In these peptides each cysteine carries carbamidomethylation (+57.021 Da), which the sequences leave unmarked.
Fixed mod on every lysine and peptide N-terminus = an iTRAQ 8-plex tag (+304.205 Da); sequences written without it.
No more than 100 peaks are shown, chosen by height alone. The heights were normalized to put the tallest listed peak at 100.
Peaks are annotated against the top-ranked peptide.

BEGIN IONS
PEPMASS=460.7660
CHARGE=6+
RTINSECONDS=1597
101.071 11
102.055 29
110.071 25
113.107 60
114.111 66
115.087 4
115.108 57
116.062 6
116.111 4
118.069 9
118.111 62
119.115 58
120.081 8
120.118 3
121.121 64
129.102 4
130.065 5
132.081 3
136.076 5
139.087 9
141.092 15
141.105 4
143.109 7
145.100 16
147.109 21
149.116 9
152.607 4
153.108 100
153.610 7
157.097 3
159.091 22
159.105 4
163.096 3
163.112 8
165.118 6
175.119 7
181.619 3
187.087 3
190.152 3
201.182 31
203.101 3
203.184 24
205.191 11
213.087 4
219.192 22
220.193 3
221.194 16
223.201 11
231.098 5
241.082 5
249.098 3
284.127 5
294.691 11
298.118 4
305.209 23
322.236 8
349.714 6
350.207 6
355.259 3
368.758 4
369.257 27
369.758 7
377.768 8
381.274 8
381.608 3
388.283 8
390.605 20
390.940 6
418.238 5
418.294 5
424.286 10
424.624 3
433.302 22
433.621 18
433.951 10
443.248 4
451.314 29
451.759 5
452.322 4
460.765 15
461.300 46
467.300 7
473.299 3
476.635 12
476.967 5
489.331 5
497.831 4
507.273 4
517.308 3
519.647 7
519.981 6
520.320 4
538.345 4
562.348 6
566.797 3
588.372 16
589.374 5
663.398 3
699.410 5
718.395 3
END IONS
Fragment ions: 451.314 [y(1)], 588.372 [y(2)], 294.691 [y(2) 2+], 451.759 [y(4) 2+], 566.797 [y(6) 2+], 369.257 [b(1) 2+], 390.605 [b(2) 3+], 433.621 [b(3) 3+], 476.635 [b(4) 3+], 519.647 [b(5) 3+], 433.302 [y(1)-H2O], 699.410 [y(3)-NH3], 350.207 [y(3)-NH3 2+], 443.248 [y(4)-NH3 2+], 507.273 [y(5)-H2O 2+], 460.765 [prec 6+], 101.071 [immonium Q], 102.055 [immonium E], 110.071 [immonium H], 159.091 [immonium W], 305.209 [intact tag], 113.107 [reporter ion], 114.111 [reporter ion], 115.108 [reporter ion], 116.111 [reporter ion], 118.111 [reporter ion], 119.115 [reporter ion], 120.118 [reporter ion], 121.121 [reporter ion], 369.758 [b(1) 2+ isotope], 390.940 [b(2) 3+ isotope], 476.967 [b(4) 3+ isotope], 519.981 [b(5) 3+ isotope], 520.320 [b(5) 3+ 2nd isotope], 589.374 [y(2) isotope]
Interpretation: KKEEEATEWQHK (confidence 99%)
Formula: C95[13C]28H199N31[15N]4O35
Precursor error: -6.0 ppm
Bonds covered: 9 of 11
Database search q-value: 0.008
Stretches of unproven order: T7-E8, W9-Q10

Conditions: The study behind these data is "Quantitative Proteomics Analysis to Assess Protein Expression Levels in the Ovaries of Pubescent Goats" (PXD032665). Biological source: Capra hircus. Recorded for this sample: strain: Anhui white goat; material: ovary; itraq mix: prepubertal and pubertal ovaries. The sample was digested using trypsin. Analysis was carried out on Q Exactive HF.